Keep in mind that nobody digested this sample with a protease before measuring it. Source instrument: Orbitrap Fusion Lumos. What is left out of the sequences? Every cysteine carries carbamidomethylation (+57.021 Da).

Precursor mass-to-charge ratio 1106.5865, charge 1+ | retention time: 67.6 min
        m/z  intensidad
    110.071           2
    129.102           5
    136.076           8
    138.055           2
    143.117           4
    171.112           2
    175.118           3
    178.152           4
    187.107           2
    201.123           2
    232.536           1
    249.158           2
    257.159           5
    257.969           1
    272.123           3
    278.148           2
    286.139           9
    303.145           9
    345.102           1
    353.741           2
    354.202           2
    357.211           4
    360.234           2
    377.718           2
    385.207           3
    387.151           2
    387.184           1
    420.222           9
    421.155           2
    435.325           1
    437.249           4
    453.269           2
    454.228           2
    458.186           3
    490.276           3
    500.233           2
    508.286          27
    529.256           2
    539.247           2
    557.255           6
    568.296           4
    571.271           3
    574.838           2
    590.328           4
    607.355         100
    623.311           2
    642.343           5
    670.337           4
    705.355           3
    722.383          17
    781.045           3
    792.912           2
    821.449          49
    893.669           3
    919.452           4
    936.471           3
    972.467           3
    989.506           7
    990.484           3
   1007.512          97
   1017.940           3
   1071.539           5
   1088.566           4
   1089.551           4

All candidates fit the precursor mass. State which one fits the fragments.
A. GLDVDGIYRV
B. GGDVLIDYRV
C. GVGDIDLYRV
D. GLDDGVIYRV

GLDVDGIYRV (A).

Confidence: high
Fragment assignments: 437.249 is y3 +YRV, 607.355 is y5 +GI, 722.383 is y6 +D, 821.449 is y7 +V, 936.471 is y8 +D, 171.112 is b2 +GL, 286.139 is b3 +D, 385.207 is b4 +V, 500.233 is b5 +D, 557.255 is b6 +G, 670.337 is b7 +I, 989.506 is b9 +YR, 590.328 is y5-NH3, 705.355 is y6-NH3, 919.452 is y8-NH3, 539.247 is b6-H2O, 972.467 is b9-NH3, 143.117 is a2, 357.211 is a4, 642.343 is a7, 1088.566 is p-H2O, 1089.551 is p-NH3, 272.123 is internal VDG, 387.151 is internal DVDG, 490.276 is internal GIYR, 136.076 is Imm-Y